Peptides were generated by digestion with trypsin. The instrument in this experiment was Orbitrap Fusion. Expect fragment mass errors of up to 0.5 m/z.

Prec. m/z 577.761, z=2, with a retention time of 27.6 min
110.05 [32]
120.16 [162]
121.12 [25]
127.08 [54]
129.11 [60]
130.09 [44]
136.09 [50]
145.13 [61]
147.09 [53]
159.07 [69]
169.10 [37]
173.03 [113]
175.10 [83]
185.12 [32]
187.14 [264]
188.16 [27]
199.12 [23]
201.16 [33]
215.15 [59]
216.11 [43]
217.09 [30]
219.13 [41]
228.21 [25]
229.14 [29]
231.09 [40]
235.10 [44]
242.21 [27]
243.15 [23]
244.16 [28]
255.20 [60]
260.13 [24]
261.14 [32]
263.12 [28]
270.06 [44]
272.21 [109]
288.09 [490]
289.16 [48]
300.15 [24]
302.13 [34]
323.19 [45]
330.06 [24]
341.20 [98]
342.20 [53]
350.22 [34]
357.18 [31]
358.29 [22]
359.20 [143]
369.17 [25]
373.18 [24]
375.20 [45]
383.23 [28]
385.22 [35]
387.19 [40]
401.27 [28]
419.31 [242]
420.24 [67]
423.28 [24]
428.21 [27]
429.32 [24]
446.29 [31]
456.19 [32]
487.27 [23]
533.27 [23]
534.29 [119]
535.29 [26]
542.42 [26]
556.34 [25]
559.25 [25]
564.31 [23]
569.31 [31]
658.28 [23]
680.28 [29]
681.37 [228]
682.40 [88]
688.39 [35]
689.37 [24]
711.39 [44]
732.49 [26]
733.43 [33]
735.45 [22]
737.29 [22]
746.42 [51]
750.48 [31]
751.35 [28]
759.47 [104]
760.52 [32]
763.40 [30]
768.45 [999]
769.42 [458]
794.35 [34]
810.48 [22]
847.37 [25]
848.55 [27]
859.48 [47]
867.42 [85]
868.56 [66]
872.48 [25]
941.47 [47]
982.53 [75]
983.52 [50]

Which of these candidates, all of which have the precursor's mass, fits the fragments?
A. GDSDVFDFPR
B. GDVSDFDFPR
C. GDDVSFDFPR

The answer is C.

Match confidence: 0.99
What each peak is: 120.16 imm F; 145.13 a2; 173.03 b2; 175.10 y1; 255.20 y2-NH3; 260.13 a3; 270.06 b3-H2O; 272.21 y2; 288.09 b3; 341.20 y5^2; 359.20 a4; 369.17 b4-H2O; 387.19 b4; 401.27 y3-H2O; 419.31 y3; 420.24 y3 isotope; 456.19 b5-H2O; 534.29 y4; 535.29 y4 isotope; 681.37 y5; 682.40 y5 isotope; 768.45 y6; 769.42 y6 isotope; 867.42 y7; 982.53 y8; 983.52 y8 isotope